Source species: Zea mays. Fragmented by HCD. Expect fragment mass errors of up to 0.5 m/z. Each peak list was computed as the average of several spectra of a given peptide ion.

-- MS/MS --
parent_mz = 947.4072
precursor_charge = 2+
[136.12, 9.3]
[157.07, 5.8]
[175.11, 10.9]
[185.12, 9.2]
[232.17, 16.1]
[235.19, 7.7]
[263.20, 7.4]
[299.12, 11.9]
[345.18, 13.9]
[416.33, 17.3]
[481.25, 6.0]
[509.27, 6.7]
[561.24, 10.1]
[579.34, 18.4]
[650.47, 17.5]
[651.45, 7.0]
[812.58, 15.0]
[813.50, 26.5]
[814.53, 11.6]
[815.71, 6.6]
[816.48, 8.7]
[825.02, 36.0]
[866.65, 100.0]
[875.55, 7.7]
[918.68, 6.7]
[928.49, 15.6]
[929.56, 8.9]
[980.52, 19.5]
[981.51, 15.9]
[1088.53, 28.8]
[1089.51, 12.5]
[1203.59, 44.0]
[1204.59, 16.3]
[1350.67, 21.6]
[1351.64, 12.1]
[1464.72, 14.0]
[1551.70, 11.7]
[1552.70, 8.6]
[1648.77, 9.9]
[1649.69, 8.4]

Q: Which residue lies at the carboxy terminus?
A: R = arginine.

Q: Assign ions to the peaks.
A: 136.12: Y immonium; 157.07: y1-H2O; 175.11: y1; 232.17: y2; 345.18: y3; 416.33: y4; 579.34: y5; 650.47: y6; 651.45: y6 13C; 813.50: y7; 814.53: y7 13C; 825.02: y14++; 866.65: y15-H2O++; 875.55: y15++; 928.49: y8; 929.56: y8 13C; 1088.53: y9; 1089.51: y9 13C; 1203.59: y10; 1204.59: y10 13C; 1350.67: y11; 1351.64: y11 13C; 1464.72: y12; 1551.70: y13; 1552.70: y13 13C; 1648.77: y14; 1649.69: y14 13C

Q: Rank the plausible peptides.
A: GSTPSNFDC(cam)DYAYALGR
Confidence in the match: 0.99

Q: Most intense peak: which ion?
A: The signal at m/z 866.65 corresponds to y15-H2O++, namely the last 15 residues (TPSNFDCDYAYALGR), charge 2+ after loss of water.